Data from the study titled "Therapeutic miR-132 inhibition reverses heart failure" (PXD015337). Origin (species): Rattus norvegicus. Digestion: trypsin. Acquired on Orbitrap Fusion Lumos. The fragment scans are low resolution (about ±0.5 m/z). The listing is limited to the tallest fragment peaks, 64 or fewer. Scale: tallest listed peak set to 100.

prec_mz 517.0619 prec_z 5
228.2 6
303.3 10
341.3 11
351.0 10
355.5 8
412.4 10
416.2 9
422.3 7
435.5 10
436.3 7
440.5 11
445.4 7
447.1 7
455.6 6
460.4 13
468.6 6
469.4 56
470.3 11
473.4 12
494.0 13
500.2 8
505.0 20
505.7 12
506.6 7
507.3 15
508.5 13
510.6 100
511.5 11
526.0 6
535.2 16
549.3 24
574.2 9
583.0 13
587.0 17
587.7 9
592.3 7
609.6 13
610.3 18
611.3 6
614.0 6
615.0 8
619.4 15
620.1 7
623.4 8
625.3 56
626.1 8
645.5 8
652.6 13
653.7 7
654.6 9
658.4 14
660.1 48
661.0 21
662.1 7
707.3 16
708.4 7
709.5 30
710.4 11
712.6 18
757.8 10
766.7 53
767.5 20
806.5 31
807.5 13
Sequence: HHATYVNNLNVTEEKYHEALAK
Estimated probability: 0.90
Mods: none | Elemental formula: C114H173N33O36 | Matched intensity: 31% | Bond coverage: 8 of 21 | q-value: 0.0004 | Neutral mass: 2580.273 Da | Order not fixed by the main ion series: H1-T4, T12-K22
Matched peaks:
mz,ion
469.4,b8++
625.3,y16+++
766.7,y13++
660.1,y11++
709.5,y12++
610.3,b5
583.0,b10++
412.4,b7++
592.3,b5-H2O
447.1,b4
526.0,b9++
611.3,b5 isotope